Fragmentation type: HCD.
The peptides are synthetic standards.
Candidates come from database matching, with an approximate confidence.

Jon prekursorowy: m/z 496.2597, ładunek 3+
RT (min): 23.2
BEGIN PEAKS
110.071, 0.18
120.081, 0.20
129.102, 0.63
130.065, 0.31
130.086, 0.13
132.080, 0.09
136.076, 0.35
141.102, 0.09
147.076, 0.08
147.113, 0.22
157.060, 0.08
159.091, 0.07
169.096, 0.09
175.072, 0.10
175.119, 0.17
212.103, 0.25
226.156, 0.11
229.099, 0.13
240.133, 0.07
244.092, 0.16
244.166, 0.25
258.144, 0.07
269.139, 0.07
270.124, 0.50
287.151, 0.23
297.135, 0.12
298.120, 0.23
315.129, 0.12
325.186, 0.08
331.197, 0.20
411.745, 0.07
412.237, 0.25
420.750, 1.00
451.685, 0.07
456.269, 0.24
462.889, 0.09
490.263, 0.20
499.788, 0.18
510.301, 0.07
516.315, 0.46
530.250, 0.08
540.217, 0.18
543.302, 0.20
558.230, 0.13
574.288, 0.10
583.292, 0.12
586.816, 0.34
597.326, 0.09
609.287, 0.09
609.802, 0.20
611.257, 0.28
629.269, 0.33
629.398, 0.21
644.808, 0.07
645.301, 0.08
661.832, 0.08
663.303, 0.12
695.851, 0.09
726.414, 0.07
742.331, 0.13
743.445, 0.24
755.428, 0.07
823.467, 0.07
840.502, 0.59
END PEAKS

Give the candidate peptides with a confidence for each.
1. QWSSSAPNLGKSPK - near certain

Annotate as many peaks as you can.
129.102 = y1-H2O, 130.086 = y1-NH3, 141.102 = internal AP-CO, 147.076 = internal SS-CO, 147.113 = y1, 157.060 = internal SS-H2O, 159.091 = W immonium, 169.096 = internal AP, 175.072 = internal SS, 212.103 = internal PN, 226.156 = y2-H2O, 244.166 = y2, 287.151 = a2, 297.135 = b2-H2O, 298.120 = b2-NH3, 325.186 = internal PNL, 331.197 = y3, 411.745 = y8-H2O++, 412.237 = y8-NH3++, 420.750 = y8++, 456.269 = y9++, 490.263 = prec-H2O+++, 499.788 = y10++, 510.301 = internal PNLGK, 516.315 = y5, 543.302 = y11++, 558.230 = b5-H2O, 586.816 = y12++, 629.269 = b6-H2O, 629.398 = y6, 661.832 = b13-H2O++, 726.414 = y7-NH3, 743.445 = y7, 823.467 = y8-NH3, 840.502 = y8

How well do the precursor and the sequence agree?
The theoretical m/z is 496.2598, which gives an error of -0.2 ppm.

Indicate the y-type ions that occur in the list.
y1, y2, y3, y5, y6, y7, y8, y9, y10, y11 and y12.

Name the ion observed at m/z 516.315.
m/z 516.315 represents y5, namely the last 5 residues (GKSPK), charge 1+.

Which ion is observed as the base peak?
m/z 420.750 is identified as y8++, representing the last 8 residues (PNLGKSPK), charge 2+.